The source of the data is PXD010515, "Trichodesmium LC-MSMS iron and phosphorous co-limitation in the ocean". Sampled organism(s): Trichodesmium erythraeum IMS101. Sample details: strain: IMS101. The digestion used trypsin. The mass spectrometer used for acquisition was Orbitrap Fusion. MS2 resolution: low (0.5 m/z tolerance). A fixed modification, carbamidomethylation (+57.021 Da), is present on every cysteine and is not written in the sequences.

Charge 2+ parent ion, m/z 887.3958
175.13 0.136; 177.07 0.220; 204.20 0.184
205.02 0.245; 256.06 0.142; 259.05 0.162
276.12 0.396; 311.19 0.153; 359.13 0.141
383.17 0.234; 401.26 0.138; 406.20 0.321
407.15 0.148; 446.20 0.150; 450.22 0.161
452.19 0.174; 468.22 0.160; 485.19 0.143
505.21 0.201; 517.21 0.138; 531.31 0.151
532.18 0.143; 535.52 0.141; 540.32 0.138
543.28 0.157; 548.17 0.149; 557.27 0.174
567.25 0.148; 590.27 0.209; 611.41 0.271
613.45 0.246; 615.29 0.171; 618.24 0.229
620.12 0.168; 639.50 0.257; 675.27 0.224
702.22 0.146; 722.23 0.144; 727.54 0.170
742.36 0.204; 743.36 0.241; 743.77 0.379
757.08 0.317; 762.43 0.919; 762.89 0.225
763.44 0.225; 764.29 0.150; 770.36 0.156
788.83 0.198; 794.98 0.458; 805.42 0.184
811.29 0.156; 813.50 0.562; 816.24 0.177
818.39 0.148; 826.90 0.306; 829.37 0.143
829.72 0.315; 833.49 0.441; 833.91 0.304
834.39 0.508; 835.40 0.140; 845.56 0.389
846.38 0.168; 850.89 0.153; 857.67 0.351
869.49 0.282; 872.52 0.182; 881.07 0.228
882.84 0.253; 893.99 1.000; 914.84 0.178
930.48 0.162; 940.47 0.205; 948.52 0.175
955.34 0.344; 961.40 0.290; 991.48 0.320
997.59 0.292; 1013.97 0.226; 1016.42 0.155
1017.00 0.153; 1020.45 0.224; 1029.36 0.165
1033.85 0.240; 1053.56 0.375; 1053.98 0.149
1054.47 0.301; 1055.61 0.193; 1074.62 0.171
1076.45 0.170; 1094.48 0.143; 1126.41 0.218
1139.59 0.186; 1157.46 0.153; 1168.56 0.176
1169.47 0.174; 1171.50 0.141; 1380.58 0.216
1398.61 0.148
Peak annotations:
- 175.13: y(1) +R
- 406.20: y(3) +CA
- 505.21: y(4) +V
- 618.24: y(5) +L
- 762.43: y(7) +GS
- 833.49: y(8) +A
- 1053.56: y(10) +GY
- 1168.56: y(11) +D
- 205.02: b(2) +GF
- 276.12: b(3) +A
- 1380.58: y(13)-NH3
- 359.13: b(4)-H2O
- 177.07: a(2)
Likeliest peptide: GFATNDDGYAGSLVCAR
Assignment confidence: 0.90
Mods: only the fixed ones
Monoisotopic mass: 1772.7788 Da
Protein's organism: Trichodesmium erythraeum
Precursor neutral mass: 1772.777 Da
Residues whose order the peaks leave open: G1-F2, T4-D6, G8-Y9, G11-S12, C15-A16